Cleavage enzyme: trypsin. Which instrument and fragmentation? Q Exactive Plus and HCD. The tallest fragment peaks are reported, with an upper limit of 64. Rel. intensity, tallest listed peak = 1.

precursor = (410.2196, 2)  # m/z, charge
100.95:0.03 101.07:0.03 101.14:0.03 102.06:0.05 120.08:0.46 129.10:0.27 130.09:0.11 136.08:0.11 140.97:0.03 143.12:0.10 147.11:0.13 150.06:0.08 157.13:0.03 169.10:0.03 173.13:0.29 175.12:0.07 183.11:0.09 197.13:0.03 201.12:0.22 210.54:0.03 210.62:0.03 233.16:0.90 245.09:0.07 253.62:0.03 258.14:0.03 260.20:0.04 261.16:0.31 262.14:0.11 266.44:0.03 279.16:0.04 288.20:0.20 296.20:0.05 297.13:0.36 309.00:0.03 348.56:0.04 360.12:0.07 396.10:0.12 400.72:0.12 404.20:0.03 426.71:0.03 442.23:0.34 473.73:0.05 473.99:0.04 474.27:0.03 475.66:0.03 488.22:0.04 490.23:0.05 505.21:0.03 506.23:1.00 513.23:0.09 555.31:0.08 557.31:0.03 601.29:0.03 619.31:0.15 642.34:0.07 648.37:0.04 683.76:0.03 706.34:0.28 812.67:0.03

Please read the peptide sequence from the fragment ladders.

With a charge of 2+, the precursor at m/z 410.2196 amounts to 818.425 Da as a neutral molecule.

y series from the C-terminal end, starting value H2O + H+ (19.018):
y1 147.11: +128.09 = K
y2 262.14: +115.03 = D
y4 506.23: +244.09 = possibly M(+15.99) + P (order not shown)
y5 619.31: +113.08 = L/I
y6 706.34: +87.03 = S
From the final y ion to the full peptide (MH+): 113.09 = L/I

The steps fix LSL(244.09 Da)DK, where a mass stands for residues that they leave open. Any L could be I.

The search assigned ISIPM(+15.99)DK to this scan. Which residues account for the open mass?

Gap 244.09 -> PM(+15.99) (244.088)
Its calculated mass is 818.421 Da, and the precursor gives 818.425.

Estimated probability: 98%
Fragment matches: 147.11 y1, 262.14 y2, 506.23 y4, 253.62 y4^2, 619.31 y5, 706.34 y6, 201.12 b2, 129.10 y1-18, 130.09 y1-17, 442.23 y4-64, 488.22 y4-18, 555.31 y5-64, 642.34 y6-64, 183.11 b2-18, 296.20 b3-18, 173.13 a2, 360.12 int(PM(+15.99)D)